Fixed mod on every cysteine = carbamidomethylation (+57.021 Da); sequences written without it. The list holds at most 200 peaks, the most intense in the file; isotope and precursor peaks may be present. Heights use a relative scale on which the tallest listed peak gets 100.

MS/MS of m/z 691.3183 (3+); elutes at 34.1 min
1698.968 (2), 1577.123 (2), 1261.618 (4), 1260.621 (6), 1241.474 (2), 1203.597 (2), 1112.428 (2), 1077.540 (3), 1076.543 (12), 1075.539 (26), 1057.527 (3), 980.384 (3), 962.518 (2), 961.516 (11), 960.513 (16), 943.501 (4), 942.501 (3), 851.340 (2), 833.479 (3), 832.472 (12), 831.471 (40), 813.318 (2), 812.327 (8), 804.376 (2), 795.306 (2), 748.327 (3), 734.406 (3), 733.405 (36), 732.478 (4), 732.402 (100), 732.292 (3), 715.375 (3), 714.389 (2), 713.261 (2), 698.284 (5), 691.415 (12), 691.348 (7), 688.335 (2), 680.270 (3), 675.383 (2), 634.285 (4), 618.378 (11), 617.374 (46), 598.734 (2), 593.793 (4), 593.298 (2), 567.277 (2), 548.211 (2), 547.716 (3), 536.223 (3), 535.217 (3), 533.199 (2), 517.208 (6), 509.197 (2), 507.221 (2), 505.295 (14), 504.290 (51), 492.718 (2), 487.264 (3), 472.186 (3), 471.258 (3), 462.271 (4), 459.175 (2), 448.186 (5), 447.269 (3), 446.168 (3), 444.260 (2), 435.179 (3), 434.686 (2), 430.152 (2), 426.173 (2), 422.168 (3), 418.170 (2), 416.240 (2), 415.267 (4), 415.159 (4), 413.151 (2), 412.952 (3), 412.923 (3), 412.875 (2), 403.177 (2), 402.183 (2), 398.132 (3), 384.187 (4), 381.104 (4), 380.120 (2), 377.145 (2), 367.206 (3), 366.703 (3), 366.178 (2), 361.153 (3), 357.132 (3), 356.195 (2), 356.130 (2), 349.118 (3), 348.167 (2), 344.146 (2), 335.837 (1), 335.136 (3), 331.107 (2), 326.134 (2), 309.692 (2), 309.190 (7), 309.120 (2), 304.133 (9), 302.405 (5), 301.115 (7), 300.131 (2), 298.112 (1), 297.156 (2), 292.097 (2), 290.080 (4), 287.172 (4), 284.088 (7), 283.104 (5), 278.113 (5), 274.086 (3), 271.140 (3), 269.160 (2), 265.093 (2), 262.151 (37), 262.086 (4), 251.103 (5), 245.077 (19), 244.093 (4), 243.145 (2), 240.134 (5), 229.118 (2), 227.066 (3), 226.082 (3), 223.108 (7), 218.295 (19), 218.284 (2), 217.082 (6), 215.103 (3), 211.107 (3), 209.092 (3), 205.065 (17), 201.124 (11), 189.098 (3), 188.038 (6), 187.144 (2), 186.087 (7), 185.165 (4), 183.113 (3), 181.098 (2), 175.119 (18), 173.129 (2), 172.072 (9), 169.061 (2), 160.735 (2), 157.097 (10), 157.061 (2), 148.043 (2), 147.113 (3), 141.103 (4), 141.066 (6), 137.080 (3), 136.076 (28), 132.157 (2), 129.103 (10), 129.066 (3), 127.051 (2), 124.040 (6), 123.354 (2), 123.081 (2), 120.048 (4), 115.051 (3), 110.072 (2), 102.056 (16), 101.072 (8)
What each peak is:
immonium Q	101.072
immonium E	102.056
a2	129.103
immonium Y	136.076
immonium Y isotope	137.080
b2	157.097
NG internal	172.072
y1	175.119
GQ internal	186.087
EV-CO internal	201.124
GM[+15.9949] internal	205.065
EV-H2O internal	211.107
VD internal	215.103
DE-CO internal	217.082
SY-CO internal	223.108
DE-H2O internal	227.066
EV internal	229.118
b3-CH4SO	240.134
QD internal	244.093
DE internal	245.077
SY internal	251.103
GM[+15.9949]G internal	262.086
y2	262.151
M[+15.9949]GS-H2O internal	274.086
YN internal	278.113
M[+15.9949]GS internal	292.097
b4-CH4SO	297.156
NGQ internal	300.131
GQD internal	301.115
b3	304.133
y4++	309.190
y4++ isotope	309.692
DEV-H2O internal	326.134
YNG internal	335.136
DEV internal	344.146
GM[+15.9949]GS internal	349.118
b4	361.153
y5++	366.703
y5++ isotope	367.206
b5-CH4SO	384.187
NGQD internal	415.159
y6++	416.240
SYNG internal	422.168
b5	448.186
DEVD internal	459.175
DIK[+114.0429] internal	471.258
y3-NH3	487.264
y3	504.290
y3 isotope	505.295
a6	507.221
b6-H2O	517.208
b6	535.217
y9-H2O++	593.298
y9-NH3++	593.793
y4	617.374
y4 isotope	618.378
b7-CH4SO	634.285
b7-H2O	680.270
b7	698.284
y5-H2O	714.389
y5-NH3	715.375
y5	732.402
y5 isotope	733.405
y5 2nd isotope	734.406
b8-CH4SO	748.327
b8-NH3	795.306
y13-NH3++	804.376
b8	812.327
y6	831.471
y6 isotope	832.472
y6 2nd isotope	833.479
b9-H2O	851.340
y7-H2O	942.501
y7	960.513
y7 isotope	961.516
y7 2nd isotope	962.518
b10-NH3	980.384
y8-H2O	1057.527
y8	1075.539
y8 isotope	1076.543
y8 2nd isotope	1077.540
b11	1112.428
y9	1203.597
b12	1241.474
y10	1260.621
y10 isotope	1261.618
Sequence: VGM[+15.9949]GSSYNGQDEVDIK[+114.0429]SR
Est. probability: 0.99
Modifications: oxidation on M3 and a diglycine remnant of ubiquitin on K16 | Chemical formula: C83H134N26O34S | Monoisotopic mass: 2070.9276 Da | Matched intensity: 75% | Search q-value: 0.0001 | Organism: Homo sapiens | Observed mass: 2070.933 Da

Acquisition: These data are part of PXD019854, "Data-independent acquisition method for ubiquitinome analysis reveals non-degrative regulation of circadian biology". Organism of origin: Homo sapiens. Sample conditions: strain: U2OS; material: cells; treatment: MG132 (proteasome inhibitor); dose: 10 µM; time: 4 h; medium: DMEM with 10% fetal bovine serum; extract: diGly (K-ε-GG) antibody enrichment; fraction: pool P2. The proteins were cleaved with trypsin. Instrument used: Q Exactive. Fragmentation used: HCD.